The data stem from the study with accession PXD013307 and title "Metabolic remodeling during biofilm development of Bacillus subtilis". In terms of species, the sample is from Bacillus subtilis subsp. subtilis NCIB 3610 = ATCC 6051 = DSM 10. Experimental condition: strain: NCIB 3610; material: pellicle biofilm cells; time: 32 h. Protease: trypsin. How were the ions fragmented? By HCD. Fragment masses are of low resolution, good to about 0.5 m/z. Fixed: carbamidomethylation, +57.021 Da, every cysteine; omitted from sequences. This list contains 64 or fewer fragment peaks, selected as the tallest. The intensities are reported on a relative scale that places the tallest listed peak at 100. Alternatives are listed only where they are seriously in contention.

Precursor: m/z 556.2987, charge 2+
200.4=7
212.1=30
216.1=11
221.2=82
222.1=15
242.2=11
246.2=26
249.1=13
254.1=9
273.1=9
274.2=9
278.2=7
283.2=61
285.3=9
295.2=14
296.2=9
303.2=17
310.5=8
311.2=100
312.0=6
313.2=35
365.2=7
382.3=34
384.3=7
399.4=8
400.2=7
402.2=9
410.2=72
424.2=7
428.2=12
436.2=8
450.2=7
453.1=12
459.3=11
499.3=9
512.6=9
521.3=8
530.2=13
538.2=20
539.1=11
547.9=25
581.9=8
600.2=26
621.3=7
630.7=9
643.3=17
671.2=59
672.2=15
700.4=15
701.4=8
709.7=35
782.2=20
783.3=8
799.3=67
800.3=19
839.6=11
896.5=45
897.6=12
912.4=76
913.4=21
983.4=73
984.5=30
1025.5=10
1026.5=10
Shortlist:
1. KAIQAFYDR, near certain, 99%
Modified residues: none; Calculated monoisotopic mass: 1110.5822 Da; Precursor error: +0.6 ppm; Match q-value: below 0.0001; Protein: Uncharacterized protein YxjG (yxjG, P42318); Position in protein: 183-191; Species: Bacillus subtilis; Order not fixed by the main ion series: Y7-R9
Assignments: 221.2: b4++, 285.3: a3, 295.2: b3-H2O, 313.2: b3, 424.2: b4-NH3, 436.2: y3-NH3, 453.1: y3, 600.2: y4, 671.2: y5, 672.2: y5 iso1, 799.3: y6, 800.3: y6 iso1, 912.4: y7, 913.4: y7 iso1, 983.4: y8, 984.5: y8 iso1